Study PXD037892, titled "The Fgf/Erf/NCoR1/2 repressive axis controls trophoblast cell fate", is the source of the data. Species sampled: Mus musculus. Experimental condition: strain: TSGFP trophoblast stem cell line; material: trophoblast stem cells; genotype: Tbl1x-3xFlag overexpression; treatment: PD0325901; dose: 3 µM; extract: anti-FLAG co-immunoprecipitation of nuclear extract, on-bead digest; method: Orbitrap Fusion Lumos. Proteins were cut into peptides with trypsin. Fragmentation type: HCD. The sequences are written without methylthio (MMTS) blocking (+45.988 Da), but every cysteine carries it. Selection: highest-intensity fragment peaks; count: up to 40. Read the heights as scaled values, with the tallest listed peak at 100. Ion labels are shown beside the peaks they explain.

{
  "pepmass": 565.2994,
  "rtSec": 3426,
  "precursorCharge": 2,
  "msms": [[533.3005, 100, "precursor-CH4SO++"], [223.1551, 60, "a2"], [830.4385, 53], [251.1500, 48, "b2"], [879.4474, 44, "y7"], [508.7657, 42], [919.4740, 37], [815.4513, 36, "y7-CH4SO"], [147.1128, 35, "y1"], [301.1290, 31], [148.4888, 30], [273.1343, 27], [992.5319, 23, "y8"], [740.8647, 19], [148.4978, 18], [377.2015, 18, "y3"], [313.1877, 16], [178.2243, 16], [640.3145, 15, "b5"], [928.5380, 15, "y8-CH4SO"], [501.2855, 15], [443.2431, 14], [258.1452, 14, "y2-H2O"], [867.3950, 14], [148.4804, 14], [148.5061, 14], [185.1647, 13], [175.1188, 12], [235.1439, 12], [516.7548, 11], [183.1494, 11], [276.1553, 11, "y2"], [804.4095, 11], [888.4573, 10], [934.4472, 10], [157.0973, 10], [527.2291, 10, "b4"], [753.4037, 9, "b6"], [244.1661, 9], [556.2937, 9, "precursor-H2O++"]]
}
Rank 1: HIEM[+15.9949]ILTEK
Confidence in the match: near certain
Formula: C49H84N12O16S | Mass error: -0.6 ppm | Intensity explained: 49% | Specificity: one end was not made by the enzyme | Order not fixed by the main ion series: E3-M4